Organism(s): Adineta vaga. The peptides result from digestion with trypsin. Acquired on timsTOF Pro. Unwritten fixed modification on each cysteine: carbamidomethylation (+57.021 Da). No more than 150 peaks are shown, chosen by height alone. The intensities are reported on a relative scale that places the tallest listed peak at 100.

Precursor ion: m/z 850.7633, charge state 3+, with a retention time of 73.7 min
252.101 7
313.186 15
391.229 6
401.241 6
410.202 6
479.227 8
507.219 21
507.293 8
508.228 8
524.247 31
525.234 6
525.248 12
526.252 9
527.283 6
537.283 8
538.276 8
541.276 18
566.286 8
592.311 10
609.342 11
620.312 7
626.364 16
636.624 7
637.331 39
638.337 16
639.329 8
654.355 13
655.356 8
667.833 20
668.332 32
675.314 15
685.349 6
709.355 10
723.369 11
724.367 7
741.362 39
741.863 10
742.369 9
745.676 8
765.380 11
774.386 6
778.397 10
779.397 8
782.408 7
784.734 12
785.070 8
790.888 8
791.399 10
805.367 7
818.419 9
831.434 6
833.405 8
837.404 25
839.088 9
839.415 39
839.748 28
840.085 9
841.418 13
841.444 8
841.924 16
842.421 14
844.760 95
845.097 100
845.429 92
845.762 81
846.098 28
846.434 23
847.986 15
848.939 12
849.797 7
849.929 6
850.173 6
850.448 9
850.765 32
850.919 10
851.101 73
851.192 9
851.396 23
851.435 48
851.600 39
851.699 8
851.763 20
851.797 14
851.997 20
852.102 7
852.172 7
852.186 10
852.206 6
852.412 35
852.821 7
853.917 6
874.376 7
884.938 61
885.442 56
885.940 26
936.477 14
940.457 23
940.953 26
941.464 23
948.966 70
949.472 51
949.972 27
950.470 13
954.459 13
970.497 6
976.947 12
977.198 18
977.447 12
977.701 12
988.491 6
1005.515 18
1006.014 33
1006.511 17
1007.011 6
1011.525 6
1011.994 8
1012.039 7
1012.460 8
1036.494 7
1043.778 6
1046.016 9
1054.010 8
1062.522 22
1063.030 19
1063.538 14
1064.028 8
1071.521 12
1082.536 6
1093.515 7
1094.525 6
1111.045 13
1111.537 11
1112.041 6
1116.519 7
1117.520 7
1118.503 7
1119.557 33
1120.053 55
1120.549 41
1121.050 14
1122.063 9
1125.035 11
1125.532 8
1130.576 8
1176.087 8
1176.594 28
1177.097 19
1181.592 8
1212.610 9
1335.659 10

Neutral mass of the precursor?
Take the m/z, subtract 1.00728, multiply what remains by 3, and you get 2549.268 Da.

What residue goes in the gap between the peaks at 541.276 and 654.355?
Peak-to-peak difference 113.079; matches leucine or isoleucine (L/I), residue mass 113.084.

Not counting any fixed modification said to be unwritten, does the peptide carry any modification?
No, there is none to report.

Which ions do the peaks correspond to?
507.293 y4, 723.369 y6, 837.404 y7, 936.477 y8, 537.283 y9^2, 1130.576 y10, 639.329 y11^2, 667.833 y12^2, 741.362 y13^2, 790.888 y14^2, 841.418 y15^2, 884.938 y16^2, 948.966 y17^2, 1005.515 y18^2, 1062.522 y19^2, 1119.557 y20^2, 1176.087 y21^2, 313.186 b3, 541.276 b5, 654.355 b6, 782.408 b7, 970.497 b9, 940.457 y17-NH3^2, 1054.010 y19-NH3^2, 1111.045 y20-NH3^2, 410.202 b4-NH3, 524.247 b5-NH3, 637.331 b6-NH3, 765.380 b7-NH3, 852.412 b8-NH3, 848.939 b16-NH3^2, 1120.053 b21-H2O^2, 626.364 a6, 844.760 precursor-H2O^3, 850.765 precursor^3, 525.248 b5-NH3 iso1, 638.337 b6-NH3 iso1, 655.356 b6 iso1, 668.332 y12^2 iso1, 724.367 y6 iso1, 741.863 y13^2 iso1, 742.369 y13^2 iso2, 841.924 y15^2 iso1, 842.421 y15^2 iso2, 845.097 precursor-H2O^3 iso1, 845.429 precursor-H2O^3 iso2, 845.762 precursor-H2O^3 iso3, 851.101 precursor^3 iso1, 851.435 precursor^3 iso2, 851.763 precursor^3 iso3, 885.442 y16^2 iso1, 885.940 y16^2 iso2, 940.953 y17-NH3^2 iso1, 949.472 y17^2 iso1, 949.972 y17^2 iso2, 950.470 y17^2 iso3, 1006.014 y18^2 iso1, 1006.511 y18^2 iso2, 1007.011 y18^2 iso3, 1063.030 y19^2 iso1, 1063.538 y19^2 iso2, 1111.537 y20-NH3^2 iso1, 1112.041 y20-NH3^2 iso2, 1120.549 b21-H2O^2 iso1, 1121.050 b21-H2O^2 iso2

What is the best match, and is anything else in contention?
QAINNLQSTVFGFGHVNSENVFK 0.99